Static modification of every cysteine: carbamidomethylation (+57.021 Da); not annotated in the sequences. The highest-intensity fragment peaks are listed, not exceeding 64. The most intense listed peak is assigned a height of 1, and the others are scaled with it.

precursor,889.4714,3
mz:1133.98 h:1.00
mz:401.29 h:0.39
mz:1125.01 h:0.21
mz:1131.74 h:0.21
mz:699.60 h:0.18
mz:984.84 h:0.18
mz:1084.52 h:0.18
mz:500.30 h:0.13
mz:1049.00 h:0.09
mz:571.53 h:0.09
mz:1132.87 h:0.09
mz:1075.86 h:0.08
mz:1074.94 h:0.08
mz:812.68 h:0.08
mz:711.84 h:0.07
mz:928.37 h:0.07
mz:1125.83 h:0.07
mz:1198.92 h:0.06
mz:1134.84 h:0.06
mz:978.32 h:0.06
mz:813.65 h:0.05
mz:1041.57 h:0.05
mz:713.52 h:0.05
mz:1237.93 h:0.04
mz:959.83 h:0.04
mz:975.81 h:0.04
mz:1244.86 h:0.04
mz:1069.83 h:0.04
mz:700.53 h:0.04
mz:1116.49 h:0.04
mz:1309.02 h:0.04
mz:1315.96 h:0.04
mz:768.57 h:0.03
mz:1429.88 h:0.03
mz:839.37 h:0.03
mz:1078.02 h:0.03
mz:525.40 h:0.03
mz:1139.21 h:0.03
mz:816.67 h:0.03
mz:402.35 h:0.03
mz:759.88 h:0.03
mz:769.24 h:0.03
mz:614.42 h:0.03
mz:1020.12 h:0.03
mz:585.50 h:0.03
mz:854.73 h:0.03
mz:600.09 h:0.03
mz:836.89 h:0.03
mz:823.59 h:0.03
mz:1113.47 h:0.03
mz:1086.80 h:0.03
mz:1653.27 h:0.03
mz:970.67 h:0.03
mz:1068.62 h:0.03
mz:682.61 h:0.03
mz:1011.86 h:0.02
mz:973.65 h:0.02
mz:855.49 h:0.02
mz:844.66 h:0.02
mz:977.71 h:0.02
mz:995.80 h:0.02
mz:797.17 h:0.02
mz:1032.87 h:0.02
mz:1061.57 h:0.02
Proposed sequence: VKLEDQPQWINALGDFIQAVPER (possible, 50%); or VKLEDQPQWLNALGDFIQAVPER (possible, 50%)
The sequence fits with Ile and with Leu.
Peaks accounted for (best match): b20^2 (1133.98), y3 (401.29), b20-H2O^2 or b9 (1125.01), y10 (1131.74), y6 (699.60), b17^2 (984.84), b19^2 (1084.52), y4 (500.30), b18^2 (1049.00), y5 (571.53), y10 isotope (1132.87), y9 (1074.94), y7 (812.68), b16^2 (928.37), y7 isotope (813.65), b6 (713.52), y8 (959.83), y11 (1244.86), y6 isotope (700.53), y12 (1315.96), b13^2 (768.57), y13 (1429.88), y3 isotope (402.35), b5 (585.50), b15^2 (854.73), y6-NH3 (682.61), y17^2 (977.71), b14^2 (797.17)

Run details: The biological material was derived from Staphylococcus aureus subsp. aureus str. Newman. Sample details: strain: Newman; material: cells; medium: chemically defined medium without methionine; treatment: methionine addition after methionine deprivation; dose: 10 mM methionine; time: 60 min after methionine addition; method: Orbitrap Elite, label-free. Digestion of the proteins employed trypsin. Precursors were fragmented using CID. Fragment tolerance: 0.5 m/z.